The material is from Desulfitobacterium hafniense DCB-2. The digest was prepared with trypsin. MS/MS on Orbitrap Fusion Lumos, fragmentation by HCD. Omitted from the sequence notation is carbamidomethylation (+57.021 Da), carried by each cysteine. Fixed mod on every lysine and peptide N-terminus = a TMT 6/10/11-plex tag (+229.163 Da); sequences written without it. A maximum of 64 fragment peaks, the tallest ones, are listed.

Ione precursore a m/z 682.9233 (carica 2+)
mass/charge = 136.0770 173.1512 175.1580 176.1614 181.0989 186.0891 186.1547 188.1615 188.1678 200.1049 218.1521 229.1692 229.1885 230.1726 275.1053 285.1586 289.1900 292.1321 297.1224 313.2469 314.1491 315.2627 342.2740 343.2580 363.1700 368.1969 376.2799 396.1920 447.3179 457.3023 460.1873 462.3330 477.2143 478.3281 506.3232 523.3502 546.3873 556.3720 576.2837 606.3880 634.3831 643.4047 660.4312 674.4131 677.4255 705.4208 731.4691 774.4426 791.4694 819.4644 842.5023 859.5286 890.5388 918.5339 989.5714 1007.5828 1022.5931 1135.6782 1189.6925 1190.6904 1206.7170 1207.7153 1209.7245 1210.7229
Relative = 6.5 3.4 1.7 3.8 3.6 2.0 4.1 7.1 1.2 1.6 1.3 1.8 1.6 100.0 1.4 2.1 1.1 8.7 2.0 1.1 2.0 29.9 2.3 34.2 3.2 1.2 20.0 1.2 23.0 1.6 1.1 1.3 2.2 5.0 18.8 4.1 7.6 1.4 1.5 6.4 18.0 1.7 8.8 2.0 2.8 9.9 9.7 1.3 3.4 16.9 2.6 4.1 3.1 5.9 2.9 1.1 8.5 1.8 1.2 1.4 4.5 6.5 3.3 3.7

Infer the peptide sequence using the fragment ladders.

The 2+ precursor ion, m/z 682.9233, has neutral mass 1363.832 Da.

y ladder as read from the C-terminus, with water plus a proton (19.018) as the base:
y1 376.2799: +357.2621 = K(+229.16)
y2 447.3179: +71.0380 = A
y3 546.3873: +99.0694 = V
y4 660.4312: +114.0439 = N
y5 731.4691: +71.0379 = A
y6 859.5286: +128.0595 = Q
y7 1022.5931: +163.0645 = Y
Gap between the last y ion and the whole peptide (MH+): 342.25 = L/I with the terminal +229.16

The b ladder begins at 1.007 (a proton) and is read from the N-terminus:
b1 343.2580: +342.2507 = L/I with the terminal +229.16
b2 506.3232: +163.0652 = Y
b3 634.3831: +128.0599 = Q
b4 705.4208: +71.0377 = A
b5 819.4644: +114.0436 = N
b6 918.5339: +99.0695 = V
b7 989.5714: +71.0375 = A
Mass difference, last b ion to MH+ minus H2O: 357.26 = K(+229.16)

We match the spectrum to IYQANVAK, calculated mass 1363.823 Da. Caveat: nothing in these steps tells L from I.

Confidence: 99%
Interpreted peaks:
imm. Y 136.0770
int. AN 186.0891
int. QA 200.1049
whole tag 230.1726
int. ANV 285.1586
int. YQ 292.1321
int. QAN 314.1491
a1 315.2627
b1 343.2580
int. YQA 363.1700
y1 376.2799
y2 447.3179
int. YQAN 477.2143
a2 478.3281
b2 506.3232
y3 546.3873
a3 606.3880
b3 634.3831
y4-NH3 643.4047
y4 660.4312
precursor-NH3²⁺ 674.4131
a4 677.4255
b4 705.4208
y5 731.4691
a5 791.4694
b5 819.4644
y6-NH3 842.5023
y6 859.5286
a6 890.5388
b6 918.5339
b7 989.5714
y7 1022.5931